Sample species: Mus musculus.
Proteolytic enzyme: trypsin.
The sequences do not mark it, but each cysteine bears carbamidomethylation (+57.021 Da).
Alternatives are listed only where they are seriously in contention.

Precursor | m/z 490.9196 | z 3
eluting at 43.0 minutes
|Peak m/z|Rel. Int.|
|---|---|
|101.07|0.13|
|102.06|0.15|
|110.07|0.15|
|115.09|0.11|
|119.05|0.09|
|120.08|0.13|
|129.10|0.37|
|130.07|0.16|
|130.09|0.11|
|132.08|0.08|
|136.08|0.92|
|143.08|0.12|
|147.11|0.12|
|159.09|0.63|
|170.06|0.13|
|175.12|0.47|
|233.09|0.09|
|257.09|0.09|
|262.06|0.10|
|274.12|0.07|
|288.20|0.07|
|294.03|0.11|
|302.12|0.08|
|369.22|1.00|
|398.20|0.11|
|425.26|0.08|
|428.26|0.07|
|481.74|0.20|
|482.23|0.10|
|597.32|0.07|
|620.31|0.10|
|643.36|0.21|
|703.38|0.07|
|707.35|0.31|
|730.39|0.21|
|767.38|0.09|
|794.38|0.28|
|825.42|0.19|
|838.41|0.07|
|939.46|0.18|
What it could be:
1. YNTRPLNQDPPR	probable, 90%
PTMs: none; Mass error: -0.4 ppm; Explained intensity: 33%; Protein match: Latent-transforming growth factor beta-binding protein 4 (Ltbp4, Q8K4G1); Protein's organism: Mus musculus; Observed mass: 1469.737 Da
Interpreted peaks: {"101.07": "imm(Q)", "136.08": "imm(Y)", "175.12": "y1+", "369.22": "y3+", "597.32": "y10++"}